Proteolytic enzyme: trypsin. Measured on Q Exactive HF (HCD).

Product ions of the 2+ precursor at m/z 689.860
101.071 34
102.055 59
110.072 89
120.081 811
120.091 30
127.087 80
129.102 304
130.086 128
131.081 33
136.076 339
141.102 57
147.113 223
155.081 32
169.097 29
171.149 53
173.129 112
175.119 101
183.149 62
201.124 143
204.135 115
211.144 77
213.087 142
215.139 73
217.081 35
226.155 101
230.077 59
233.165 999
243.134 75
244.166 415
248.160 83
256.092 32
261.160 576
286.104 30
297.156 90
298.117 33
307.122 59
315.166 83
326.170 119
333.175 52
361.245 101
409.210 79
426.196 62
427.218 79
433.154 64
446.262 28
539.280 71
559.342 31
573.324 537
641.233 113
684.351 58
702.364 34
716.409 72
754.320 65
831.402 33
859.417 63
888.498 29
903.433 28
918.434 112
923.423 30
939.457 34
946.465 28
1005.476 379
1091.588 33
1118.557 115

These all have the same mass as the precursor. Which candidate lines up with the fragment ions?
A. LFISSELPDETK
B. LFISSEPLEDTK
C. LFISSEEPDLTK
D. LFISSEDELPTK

It is C, LFISSEEPDLTK.

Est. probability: 0.99
Peak assignments: a(2) = 233.165, immonium F = 120.081, b(2) = 261.160, y(5) = 573.324, y(9) = 1005.476, y(1)-H2O = 129.102, y(1) = 147.113, int IS = 201.124, int PD = 213.087, y(1)-NH3 = 130.086, int PDL = 326.170, y(10) = 1118.557, int IS-CO = 173.129, y(8) = 918.434, y(3) = 361.245, y(2) = 248.160, int PDLT = 427.218, int LT = 215.139, int SSEE = 433.154, immonium E = 102.055, y(6)-H2O = 684.351, int SE = 217.081, y(6) = 702.364, y(7) = 831.402, b(8) = 903.433